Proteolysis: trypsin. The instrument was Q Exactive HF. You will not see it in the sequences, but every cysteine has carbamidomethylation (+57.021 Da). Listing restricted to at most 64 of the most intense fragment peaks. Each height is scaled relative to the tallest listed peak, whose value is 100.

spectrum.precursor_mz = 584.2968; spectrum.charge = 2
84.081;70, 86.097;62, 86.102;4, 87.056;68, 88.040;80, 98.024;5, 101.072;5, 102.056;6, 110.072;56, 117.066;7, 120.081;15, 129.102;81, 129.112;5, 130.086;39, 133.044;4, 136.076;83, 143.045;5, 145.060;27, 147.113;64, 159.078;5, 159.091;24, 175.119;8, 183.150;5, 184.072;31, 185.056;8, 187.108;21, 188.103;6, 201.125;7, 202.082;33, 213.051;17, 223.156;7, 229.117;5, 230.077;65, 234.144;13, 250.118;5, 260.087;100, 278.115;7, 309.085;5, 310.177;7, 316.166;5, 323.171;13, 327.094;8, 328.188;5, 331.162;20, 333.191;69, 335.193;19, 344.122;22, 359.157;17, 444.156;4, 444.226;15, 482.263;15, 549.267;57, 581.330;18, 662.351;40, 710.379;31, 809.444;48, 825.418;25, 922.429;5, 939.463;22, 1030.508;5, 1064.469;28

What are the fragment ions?
147.11 = y1+ | 234.14 = y2+ | 335.19 = y3+ | 482.26 = y4+ | 581.33 = y5+ | 710.38 = y6+ | 809.44 = y7+ | 145.06 = b2+ | 260.09 = b3+ | 359.16 = b4+ | 129.10 = y1-H2O+ | 130.09 = y1-NH3+ | 117.07 = a2+ | 331.16 = a4+ | 310.18 = int. VVE-H2O | 328.19 = int. VVE | 84.08 = immonium K-NH3 | 88.04 = immonium D | 102.06 = immonium E | 120.08 = immonium F

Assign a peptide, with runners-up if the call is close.
SGDVVEVFTSK
P(correct): 99%
Looks chimeric with: NDNYLSEWK (2+, m/z 584.77): 230.08 = b2+ | 333.19 = y2+ | 344.12 = b3+ | 549.27 = y4+ | 662.35 = y5+ | 825.42 = y6+ | 939.46 = y7+